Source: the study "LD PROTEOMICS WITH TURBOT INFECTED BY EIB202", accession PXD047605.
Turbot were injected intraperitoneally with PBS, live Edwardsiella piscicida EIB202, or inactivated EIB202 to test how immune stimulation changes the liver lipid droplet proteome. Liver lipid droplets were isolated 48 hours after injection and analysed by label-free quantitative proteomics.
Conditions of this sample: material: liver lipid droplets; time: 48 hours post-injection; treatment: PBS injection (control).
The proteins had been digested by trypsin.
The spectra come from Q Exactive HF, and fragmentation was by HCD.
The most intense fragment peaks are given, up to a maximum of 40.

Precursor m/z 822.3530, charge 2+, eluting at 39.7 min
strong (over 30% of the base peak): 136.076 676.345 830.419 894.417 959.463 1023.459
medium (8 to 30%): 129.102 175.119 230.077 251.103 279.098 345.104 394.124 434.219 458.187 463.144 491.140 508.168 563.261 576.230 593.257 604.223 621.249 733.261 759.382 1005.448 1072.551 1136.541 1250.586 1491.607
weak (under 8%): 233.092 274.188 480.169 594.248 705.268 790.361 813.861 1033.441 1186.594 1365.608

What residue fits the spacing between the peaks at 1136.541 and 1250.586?
Taking the difference yields 114.045, in agreement with asparagine (N), residue mass 114.043.

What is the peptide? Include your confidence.
YDDNLEAM[Oxidation]LEC[Carbamidomethyl]VR - 0.99

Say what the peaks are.
136.076 = imm Y; 175.119 = y1; 230.077 = internal-DN; 251.103 = a2; 274.188 = y2; 279.098 = b2; 345.104 = internal-DDN; 394.124 = b3; 434.219 = y3; 458.187 = internal-DDNL; 480.169 = a4; 491.140 = b4-NH3; 508.168 = b4; 563.261 = y4; 593.257 = a5; 604.223 = b5-NH3; 621.249 = b5; 676.345 = y5; 733.261 = b6-NH3; 759.382 = y6-CH4SO; 790.361 = precursor-CH4SO 2+; 830.419 = y7-CH4SO; 894.417 = y7; 959.463 = y8-CH4SO; 1005.448 = y8-H2O; 1023.459 = y8; 1072.551 = y9-CH4SO; 1136.541 = y9; 1186.594 = y10-CH4SO; 1250.586 = y10; 1365.608 = y11

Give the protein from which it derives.
NIF3-like protein 1 (F2P81_022263, A0A6A4S227), residues 835 to 847; number of other genes with the same peptide: 2.

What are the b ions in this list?
b2, b3, b4 and b5.

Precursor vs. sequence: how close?
A theoretical m/z of 822.3556 puts the error at -3.2 ppm.